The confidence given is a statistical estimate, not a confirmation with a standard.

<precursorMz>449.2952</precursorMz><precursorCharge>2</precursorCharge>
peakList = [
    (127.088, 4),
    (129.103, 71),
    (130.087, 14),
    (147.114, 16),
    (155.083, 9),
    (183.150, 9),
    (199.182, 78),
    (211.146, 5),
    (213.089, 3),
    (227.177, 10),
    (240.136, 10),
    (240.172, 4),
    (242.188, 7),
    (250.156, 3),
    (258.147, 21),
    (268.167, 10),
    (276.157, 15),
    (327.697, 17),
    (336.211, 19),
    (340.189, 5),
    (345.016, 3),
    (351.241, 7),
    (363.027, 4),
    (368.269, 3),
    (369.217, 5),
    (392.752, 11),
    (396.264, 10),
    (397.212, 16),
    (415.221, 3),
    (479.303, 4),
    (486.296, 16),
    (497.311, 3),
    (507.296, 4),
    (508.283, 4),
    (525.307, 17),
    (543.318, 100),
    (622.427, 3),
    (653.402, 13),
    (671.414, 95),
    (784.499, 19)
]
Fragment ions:
- 147.114: y1
- 276.157: y2
- 486.296: y4
- 543.318: y5
- 671.414: y6
- 336.211: y6 2+
- 784.499: y7
- 392.752: y7 2+
- 227.177: b2
- 622.427: b6
- 129.103: y1-H2O
- 130.087: y1-NH3
- 258.147: y2-H2O
- 525.307: y5-H2O
- 653.402: y6-H2O
- 327.697: y6-NH3 2+
- 199.182: a2
- 127.088: int(GP-CO)
- 155.083: int(GP)
- 183.150: int(PI-CO)
- 211.146: int(PI)
- 242.188: int(LK)
- 268.167: int(GPI)
- 340.189: int(PIE)
- 396.264: int(LKGP)
- 397.212: int(GPIE)
Best hit: LLKGPIEK
Assignment confidence: very high, 99%
PTMs: none | Calculated monoisotopic mass: 896.5695 Da | Precursor error: +7.1 ppm | Bonds covered: 6 of 7 | Measured neutral mass: 896.576 Da

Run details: Sampled organism(s): Homo sapiens. Proteins were subjected to digestion with trypsin. Fragmentation: HCD.